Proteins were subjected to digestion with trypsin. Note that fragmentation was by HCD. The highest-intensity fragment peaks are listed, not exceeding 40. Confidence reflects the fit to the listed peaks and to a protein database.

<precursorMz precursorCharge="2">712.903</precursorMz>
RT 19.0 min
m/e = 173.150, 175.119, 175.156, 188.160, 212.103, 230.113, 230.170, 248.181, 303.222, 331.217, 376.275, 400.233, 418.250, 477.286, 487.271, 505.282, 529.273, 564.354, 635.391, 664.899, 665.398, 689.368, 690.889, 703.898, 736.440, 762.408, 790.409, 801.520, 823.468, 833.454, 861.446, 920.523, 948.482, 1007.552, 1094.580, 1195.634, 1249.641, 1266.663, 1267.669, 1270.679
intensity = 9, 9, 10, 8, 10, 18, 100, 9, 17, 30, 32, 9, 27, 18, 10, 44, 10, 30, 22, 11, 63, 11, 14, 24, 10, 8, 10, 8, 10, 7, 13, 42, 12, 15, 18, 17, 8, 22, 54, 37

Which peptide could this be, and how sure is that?
(tmt)-TSSPSTASTK(tmt), firm

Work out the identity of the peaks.
376.275 -> y1 | 564.354 -> y3 | 635.391 -> y4 | 736.440 -> y5 | 823.468 -> y6 | 920.523 -> y7 | 1007.552 -> y8 | 1094.580 -> y9 | 331.217 -> b1 | 418.250 -> b2 | 505.282 -> b3 | 689.368 -> b5 | 790.409 -> b6 | 861.446 -> b7 | 948.482 -> b8 | 400.233 -> b2-H2O | 487.271 -> b3-H2O | 303.222 -> a1 | 477.286 -> a3 | 833.454 -> a7 | 703.898 -> p-H2O^2+ | 230.170 -> whole tag

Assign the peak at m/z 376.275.
The signal at m/z 376.275 corresponds to y1, namely the last residue (K), charge 1+.

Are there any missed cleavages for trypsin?
Zero.

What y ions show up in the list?
y1, y3, y4, y5, y6, y7, y8 and y9.